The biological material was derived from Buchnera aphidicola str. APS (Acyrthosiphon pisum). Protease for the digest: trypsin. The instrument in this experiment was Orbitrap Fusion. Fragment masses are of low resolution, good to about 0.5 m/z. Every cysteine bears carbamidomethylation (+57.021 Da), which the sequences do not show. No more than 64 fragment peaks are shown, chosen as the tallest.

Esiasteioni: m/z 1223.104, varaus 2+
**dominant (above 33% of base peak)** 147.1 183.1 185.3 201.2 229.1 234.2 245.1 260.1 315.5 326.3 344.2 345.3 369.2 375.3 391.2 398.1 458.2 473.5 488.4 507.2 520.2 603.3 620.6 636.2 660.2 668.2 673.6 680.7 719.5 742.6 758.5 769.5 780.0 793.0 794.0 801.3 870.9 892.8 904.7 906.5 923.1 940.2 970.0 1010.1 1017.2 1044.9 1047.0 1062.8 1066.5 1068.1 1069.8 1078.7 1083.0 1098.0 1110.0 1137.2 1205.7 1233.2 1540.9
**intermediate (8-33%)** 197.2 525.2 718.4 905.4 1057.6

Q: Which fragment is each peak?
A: y1 at 147.1, a2 at 201.2, b2 at 229.1, y2 at 260.1, b3 at 344.2, y3 at 375.3, y4 at 488.4, y5 at 603.3, b5 at 636.2, y6 at 718.4, y16++ at 905.4, y8 at 906.5

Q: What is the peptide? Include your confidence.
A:
  DLDEYSALLDKLYSTDDLDIK | confident, 99%

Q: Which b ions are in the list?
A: b2, b3 and b5.

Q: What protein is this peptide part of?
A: ATP-dependent RNA helicase DeaD (deaD, P57453), residues 398 to 418.

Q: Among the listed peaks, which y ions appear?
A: y1, y2, y3, y4, y5, y6, y8 and y16.